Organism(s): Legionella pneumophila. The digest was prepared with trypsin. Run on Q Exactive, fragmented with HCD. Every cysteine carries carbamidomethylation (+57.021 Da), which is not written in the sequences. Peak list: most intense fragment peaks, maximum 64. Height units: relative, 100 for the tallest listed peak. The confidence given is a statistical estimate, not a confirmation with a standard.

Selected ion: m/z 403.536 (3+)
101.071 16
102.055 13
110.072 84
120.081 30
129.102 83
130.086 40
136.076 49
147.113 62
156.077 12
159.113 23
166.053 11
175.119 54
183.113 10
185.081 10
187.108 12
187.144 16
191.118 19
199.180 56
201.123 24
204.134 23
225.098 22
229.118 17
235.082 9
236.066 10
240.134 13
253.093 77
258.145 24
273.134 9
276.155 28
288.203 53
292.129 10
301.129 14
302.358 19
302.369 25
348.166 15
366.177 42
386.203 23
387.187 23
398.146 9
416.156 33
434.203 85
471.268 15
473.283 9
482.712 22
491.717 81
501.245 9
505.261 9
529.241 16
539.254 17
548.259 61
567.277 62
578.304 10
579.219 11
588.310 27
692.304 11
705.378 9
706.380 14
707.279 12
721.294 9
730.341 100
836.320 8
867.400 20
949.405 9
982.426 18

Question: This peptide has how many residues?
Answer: It contains 9 residues.

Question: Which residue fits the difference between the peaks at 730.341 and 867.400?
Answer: The interval measures 137.059 and matches histidine (H), residue mass 137.059.

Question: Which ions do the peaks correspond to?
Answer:
m/z 147.113: y1 +K
m/z 276.155: y2 +E
m/z 567.277: y4 +YQ
m/z 730.341: y5 +Y
m/z 867.400: y6 +H
m/z 434.203: y6++
m/z 982.426: y7 +D
m/z 491.717: y7++
m/z 548.259: y8++ +I
m/z 240.134: b4++
m/z 129.102: y1-H2O
m/z 130.086: y1-NH3
m/z 258.145: y2-H2O
m/z 386.203: y3-H2O
m/z 387.187: y3-NH3
m/z 482.712: y7-H2O++
m/z 539.254: y8-H2O++
m/z 199.180: a2
m/z 201.123: internal ID-CO
m/z 225.098: internal DH-CO
m/z 229.118: internal ID
m/z 253.093: internal DH
m/z 273.134: internal HY-CO
m/z 292.129: internal YQ
m/z 301.129: internal HY
m/z 366.177: internal IDH
m/z 416.156: internal DHY
m/z 529.241: internal IDHY
m/z 579.219: internal DHYY
m/z 101.071: immonium Q
m/z 102.055: immonium E
m/z 110.072: immonium H
m/z 136.076: immonium Y

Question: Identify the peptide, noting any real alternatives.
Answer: IIDHYYQEK, 99%

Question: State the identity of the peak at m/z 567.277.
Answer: m/z 567.277 corresponds to y4, i.e. the last 4 residues (YQEK), charge 1+.

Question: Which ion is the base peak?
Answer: The ion observed at m/z 730.341 is y5. It represents the last 5 residues (YYQEK), charge 1+.

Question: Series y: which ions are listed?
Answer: y1, y2, y4, y5, y6, y7 and y8.

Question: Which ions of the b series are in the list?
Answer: b4.